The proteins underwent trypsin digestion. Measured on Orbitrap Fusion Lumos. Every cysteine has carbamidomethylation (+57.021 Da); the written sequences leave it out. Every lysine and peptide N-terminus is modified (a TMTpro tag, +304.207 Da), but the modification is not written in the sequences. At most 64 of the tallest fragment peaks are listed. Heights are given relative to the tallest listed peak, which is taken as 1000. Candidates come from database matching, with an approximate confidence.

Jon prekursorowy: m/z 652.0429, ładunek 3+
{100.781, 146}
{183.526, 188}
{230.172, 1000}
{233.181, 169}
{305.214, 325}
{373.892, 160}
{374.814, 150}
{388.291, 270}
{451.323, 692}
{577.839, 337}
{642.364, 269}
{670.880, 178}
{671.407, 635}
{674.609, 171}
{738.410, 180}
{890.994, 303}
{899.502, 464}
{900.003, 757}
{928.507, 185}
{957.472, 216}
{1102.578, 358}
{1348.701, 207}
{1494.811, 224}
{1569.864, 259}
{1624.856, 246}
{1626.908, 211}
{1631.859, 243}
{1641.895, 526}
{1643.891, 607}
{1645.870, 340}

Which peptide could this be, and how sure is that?
KDSSQEGYK, 0.99

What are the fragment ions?
451.323 y(1)
671.407 y(3)
1102.578 y(7)
577.839 b(5) 2+
305.214 cleaved tag
642.364 b(6) 2+
928.507 y(5)
670.880 b(7) 2+

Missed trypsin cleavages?
1 left uncut: after K1.

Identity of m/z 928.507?
The ion y(5) accounts for m/z 928.507: the last 5 residues (QEGYK), charge 1+.